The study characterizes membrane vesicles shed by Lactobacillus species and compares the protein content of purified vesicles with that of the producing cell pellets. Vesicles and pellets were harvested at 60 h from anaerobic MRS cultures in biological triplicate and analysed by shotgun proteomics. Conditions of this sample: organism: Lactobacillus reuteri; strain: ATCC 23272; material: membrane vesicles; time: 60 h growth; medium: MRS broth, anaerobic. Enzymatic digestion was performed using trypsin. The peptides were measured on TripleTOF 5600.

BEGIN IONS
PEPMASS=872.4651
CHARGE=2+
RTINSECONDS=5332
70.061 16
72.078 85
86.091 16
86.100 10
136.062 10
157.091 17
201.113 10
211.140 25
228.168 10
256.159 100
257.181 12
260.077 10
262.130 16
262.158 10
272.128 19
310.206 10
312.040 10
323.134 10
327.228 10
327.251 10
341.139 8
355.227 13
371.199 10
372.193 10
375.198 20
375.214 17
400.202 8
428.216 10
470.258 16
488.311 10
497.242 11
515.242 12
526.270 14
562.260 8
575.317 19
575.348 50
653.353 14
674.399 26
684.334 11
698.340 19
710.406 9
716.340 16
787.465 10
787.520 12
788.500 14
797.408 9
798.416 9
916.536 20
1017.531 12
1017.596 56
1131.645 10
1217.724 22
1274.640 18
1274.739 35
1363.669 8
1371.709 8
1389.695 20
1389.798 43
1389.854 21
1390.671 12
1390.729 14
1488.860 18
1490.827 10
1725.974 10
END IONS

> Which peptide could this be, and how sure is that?
* VGVVDGSLTELVSILDK	0.99

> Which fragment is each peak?
y(2)+	262.13
y(3)+	375.21
y(4)+	488.31
y(5)+	575.35
y(6)+	674.40
y(7)+	787.47
y(8)+	916.54
y(9)+	1017.60
y(11)+	1217.72
y(12)+	1274.74
y(13)+	1389.80
y(14)+	1488.86
b(2)+	157.09
b(3)+	256.16
b(4)+	355.23
b(5)+	470.26
y(13)-H2O+	1371.71
a(3)+	228.17
internal-VDG	272.13
immonium V	72.08